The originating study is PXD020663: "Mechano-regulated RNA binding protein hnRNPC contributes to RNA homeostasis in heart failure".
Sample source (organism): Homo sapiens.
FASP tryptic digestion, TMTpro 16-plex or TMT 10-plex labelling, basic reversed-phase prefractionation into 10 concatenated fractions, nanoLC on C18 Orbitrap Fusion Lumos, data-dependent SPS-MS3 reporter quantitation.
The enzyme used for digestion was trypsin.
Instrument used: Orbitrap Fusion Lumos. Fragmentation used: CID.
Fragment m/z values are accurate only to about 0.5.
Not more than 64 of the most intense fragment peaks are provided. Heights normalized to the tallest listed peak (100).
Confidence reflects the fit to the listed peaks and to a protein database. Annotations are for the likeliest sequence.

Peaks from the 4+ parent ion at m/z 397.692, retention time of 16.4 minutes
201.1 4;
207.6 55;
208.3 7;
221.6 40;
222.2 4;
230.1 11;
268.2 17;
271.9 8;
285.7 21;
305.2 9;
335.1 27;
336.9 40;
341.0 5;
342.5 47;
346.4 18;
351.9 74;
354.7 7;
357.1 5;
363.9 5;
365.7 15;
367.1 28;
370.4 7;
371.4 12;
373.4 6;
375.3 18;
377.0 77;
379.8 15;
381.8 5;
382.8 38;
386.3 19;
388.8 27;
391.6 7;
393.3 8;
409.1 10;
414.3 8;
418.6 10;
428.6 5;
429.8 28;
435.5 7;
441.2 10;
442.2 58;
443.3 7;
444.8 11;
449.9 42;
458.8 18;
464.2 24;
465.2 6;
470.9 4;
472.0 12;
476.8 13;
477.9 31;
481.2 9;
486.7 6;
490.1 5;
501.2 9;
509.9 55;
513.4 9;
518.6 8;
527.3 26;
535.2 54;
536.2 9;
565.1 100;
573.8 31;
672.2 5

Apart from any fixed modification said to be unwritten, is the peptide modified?
Yes, report a TMTpro tag on the N-terminus, carbamidomethylation on C3 and carbamidomethylation on C9.

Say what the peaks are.
y2 +C[Carbamidomethyl]R 335.1, y3 +E 464.2, y4 +A 535.2, y4^2+ 268.2, y5 +H 672.2, y5^2+ 336.9, y6^2+ +V 386.3, y7^2+ +S 429.8, y8^2+ +C[Carbamidomethyl] 509.9, y9^2+ +Q 573.8, y9^3+ 382.8, b1 +[TMTpro]-H 442.2, b1^2+ 221.6, b2^2+ +Q 285.7, b3^2+ +C[Carbamidomethyl] 365.7, b4^2+ +S 409.1, b5^2+ +V 458.8, b6^2+ +H 527.3, b6^3+ 351.9, a1 414.3, precursor-18^4+ 393.3, b1 isotope 443.3, y3 isotope 465.2, y4 isotope 536.2

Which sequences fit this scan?
[TMTpro]-HQC[Carbamidomethyl]SVHAEC[Carbamidomethyl]R
Confidence: 99%

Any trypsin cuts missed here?
No, none.

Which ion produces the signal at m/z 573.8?
It is y9^2+ at m/z 573.8: the last 9 residues (QCSVHAECR), charge 2+.

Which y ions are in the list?
y2, y3, y4, y5, y6, y7, y8 and y9.

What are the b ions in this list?
b1, b2, b3, b4, b5 and b6.